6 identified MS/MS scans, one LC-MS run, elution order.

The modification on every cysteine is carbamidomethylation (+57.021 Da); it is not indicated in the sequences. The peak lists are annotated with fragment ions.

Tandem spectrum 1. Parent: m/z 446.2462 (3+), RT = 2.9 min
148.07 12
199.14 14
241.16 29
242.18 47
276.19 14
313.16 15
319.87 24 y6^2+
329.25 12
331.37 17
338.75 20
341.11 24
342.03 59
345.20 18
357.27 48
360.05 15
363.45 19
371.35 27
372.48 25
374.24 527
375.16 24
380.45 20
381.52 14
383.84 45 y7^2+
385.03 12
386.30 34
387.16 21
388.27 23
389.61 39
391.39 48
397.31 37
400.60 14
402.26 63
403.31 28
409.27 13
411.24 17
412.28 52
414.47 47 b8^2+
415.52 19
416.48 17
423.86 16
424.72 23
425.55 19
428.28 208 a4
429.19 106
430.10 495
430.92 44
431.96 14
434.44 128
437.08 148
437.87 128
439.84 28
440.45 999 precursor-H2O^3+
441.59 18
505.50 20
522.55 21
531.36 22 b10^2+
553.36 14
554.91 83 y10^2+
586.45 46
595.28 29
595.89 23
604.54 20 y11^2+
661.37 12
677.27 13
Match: EVVKDKAGPHKE [99%]

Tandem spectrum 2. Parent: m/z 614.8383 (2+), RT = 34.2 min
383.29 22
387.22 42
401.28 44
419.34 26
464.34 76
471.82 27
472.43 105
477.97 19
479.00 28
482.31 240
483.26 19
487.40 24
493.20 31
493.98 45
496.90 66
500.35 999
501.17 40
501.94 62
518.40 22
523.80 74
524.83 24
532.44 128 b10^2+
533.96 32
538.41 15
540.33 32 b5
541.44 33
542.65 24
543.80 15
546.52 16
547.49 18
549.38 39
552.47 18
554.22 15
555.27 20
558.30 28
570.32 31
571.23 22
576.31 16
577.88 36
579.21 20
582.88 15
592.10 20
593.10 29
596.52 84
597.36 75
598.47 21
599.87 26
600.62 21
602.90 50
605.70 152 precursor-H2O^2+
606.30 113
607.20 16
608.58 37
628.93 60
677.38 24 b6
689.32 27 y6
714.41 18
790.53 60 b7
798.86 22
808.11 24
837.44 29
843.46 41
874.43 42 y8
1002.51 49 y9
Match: LIKGQHLSDAF [99%]

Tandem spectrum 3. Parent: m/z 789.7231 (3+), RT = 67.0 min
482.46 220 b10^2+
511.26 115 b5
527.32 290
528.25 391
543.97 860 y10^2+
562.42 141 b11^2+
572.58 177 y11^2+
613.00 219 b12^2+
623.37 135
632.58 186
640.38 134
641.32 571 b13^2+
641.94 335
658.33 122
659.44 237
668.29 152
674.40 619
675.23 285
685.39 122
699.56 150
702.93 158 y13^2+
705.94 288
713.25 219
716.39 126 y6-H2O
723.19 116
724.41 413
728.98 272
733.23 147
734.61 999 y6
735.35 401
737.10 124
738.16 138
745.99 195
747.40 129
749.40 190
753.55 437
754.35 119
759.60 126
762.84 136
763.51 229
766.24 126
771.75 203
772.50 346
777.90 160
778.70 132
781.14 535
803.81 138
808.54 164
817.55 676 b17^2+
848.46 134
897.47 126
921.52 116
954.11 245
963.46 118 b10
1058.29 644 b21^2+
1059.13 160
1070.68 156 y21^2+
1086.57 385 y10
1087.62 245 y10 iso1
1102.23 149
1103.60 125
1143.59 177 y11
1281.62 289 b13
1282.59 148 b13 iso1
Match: RAPGEGPQVACTGPPSAPRN[Deamidated]LSF [85%] or anything else [15%]

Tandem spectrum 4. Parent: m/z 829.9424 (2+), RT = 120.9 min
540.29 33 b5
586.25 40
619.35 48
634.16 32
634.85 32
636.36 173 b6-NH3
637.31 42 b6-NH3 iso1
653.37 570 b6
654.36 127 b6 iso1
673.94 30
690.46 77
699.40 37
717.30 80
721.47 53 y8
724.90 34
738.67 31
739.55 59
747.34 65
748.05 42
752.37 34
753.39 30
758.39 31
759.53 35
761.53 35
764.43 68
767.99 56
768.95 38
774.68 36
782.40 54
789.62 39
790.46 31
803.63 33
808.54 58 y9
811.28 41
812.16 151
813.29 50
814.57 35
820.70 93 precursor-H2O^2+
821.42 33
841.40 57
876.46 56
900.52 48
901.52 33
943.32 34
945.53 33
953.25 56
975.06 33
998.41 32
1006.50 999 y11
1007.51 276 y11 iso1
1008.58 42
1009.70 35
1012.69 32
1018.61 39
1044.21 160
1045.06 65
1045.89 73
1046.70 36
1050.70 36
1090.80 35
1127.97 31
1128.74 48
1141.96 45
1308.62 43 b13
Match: IVNVNIPTSGAEIGGAF [90%]

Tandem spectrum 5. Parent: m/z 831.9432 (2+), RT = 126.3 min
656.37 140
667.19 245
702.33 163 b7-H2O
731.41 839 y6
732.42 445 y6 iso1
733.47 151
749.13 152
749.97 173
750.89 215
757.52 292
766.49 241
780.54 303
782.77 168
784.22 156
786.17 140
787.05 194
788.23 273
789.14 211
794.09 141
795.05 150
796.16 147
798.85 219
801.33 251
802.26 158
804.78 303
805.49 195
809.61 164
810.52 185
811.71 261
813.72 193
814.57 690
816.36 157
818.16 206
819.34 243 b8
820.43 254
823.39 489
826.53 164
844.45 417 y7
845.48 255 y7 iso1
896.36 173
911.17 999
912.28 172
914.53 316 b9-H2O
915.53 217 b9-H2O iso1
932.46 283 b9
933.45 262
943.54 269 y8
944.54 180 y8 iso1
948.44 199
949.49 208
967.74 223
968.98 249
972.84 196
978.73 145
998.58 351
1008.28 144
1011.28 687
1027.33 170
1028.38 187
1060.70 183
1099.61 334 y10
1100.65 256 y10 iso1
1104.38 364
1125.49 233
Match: SFESIGVVLPLENKM [85%] or anything else [15%]

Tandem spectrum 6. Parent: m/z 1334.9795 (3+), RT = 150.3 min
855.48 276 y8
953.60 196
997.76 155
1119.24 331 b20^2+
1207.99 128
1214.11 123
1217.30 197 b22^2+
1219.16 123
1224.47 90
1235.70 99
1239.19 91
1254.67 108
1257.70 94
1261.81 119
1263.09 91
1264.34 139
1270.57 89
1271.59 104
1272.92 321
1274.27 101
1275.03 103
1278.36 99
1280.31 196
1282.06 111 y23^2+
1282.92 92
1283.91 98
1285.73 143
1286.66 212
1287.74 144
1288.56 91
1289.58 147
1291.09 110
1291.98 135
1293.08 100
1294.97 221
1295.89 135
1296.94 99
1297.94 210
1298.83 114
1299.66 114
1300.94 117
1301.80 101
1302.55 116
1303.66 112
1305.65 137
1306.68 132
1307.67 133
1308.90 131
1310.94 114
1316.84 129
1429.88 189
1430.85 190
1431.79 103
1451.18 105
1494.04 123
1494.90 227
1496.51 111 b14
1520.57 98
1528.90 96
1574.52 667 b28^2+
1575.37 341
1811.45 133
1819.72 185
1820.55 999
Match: YLNGADSAKCTEEGKWSPELPVCAPIICPPPSIPTF isolated at M+1 [90%]

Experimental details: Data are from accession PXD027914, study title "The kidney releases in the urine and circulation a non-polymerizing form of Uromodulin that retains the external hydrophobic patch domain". Material from Homo sapiens was analysed. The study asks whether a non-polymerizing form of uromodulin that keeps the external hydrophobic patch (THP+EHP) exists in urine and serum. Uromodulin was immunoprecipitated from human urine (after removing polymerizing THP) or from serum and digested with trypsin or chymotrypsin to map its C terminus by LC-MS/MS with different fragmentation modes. Conditions of this sample: method: Orbitrap Fusion Lumos, chymotrypsin digest, CID. Digestion was done with chymotrypsin. Fragmentation technique: CID. Fragment masses are of low resolution, good to about 0.5 m/z.